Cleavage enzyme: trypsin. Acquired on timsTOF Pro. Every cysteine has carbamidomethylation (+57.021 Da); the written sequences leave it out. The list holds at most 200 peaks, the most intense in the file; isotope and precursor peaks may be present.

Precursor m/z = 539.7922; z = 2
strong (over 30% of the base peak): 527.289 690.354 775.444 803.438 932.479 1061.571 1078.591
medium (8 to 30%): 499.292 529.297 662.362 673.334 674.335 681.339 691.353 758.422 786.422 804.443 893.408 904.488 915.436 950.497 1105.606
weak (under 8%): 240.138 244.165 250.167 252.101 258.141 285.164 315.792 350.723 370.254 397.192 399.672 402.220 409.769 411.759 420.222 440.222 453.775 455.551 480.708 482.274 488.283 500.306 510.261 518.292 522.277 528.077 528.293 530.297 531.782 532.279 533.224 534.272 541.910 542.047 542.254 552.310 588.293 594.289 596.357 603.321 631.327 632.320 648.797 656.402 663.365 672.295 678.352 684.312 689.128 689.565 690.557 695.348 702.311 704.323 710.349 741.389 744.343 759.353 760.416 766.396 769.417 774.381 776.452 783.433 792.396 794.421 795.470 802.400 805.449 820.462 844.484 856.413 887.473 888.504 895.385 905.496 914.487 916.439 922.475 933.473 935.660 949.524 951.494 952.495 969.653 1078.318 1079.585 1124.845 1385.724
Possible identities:
1. RQLEYLEK	0.99
Formula: C48H79N13O15 | Intensity explained: 44% | Bond coverage: 7 of 7 | Observed mass: 1077.570 Da
Explained peaks:
m/z 258.141: y2-H2O
m/z 285.164: b2
m/z 370.254: a3
m/z 402.220: b6^2+
m/z 499.292: a4
m/z 510.261: b4-NH3
m/z 527.289: b4
m/z 528.293: b4 M+1
m/z 673.334: b5-NH3
m/z 681.339: y5
m/z 690.354: b5
m/z 691.353: b5 M+1
m/z 775.444: a6
m/z 776.452: a6 M+1
m/z 786.422: b6-NH3
m/z 794.421: y6
m/z 803.438: b6
m/z 804.443: b6 M+1
m/z 805.449: b6 M+2
m/z 915.436: b7-NH3
m/z 916.439: b7-NH3 M+1
m/z 922.475: y7
m/z 932.479: b7